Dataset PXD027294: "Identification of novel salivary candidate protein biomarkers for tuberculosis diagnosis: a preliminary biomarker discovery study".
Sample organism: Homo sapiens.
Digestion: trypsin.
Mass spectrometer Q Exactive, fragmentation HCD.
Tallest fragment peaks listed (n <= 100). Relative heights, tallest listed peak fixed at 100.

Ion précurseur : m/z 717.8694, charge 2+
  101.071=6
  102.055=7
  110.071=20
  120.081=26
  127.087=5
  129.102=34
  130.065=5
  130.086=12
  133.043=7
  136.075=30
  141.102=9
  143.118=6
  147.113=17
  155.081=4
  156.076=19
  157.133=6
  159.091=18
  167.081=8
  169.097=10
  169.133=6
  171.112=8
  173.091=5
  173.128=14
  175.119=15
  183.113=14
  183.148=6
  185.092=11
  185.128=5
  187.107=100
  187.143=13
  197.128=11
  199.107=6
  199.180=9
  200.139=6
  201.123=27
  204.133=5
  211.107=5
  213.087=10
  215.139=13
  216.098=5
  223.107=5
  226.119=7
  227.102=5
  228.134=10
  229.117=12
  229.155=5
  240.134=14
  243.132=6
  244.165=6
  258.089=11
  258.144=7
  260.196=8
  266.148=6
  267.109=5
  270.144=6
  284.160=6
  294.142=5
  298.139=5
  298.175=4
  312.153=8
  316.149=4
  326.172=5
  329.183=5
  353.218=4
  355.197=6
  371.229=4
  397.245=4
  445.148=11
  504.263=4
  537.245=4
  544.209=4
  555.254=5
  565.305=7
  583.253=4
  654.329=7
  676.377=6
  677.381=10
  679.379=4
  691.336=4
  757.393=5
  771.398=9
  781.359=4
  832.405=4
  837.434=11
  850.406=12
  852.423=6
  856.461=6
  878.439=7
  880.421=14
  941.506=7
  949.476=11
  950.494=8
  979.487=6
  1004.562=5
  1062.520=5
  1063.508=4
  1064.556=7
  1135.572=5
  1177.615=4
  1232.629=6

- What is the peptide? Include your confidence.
  VPEPC[Carbamidomethyl]PSIVTPAPA
Reliability: 99%

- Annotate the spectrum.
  {"y2": 187.107, "y3": 258.144, "y4": 355.197, "b2": 197.128, "b3": 326.172, "b5": 583.253, "b8": 880.421, "b9": 979.487, "y2-H2O": 169.097, "y3-H2O": 240.134, "b10-H2O": 1062.520, "a2": 169.133, "a3": 298.175, "a8": 852.423, "imm(E)": 102.055, "imm(C(cam))": 133.043}

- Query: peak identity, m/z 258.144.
  Ion: y3. m/z: 258.144. Corresponds to the last 3 residues (APA), charge 1+.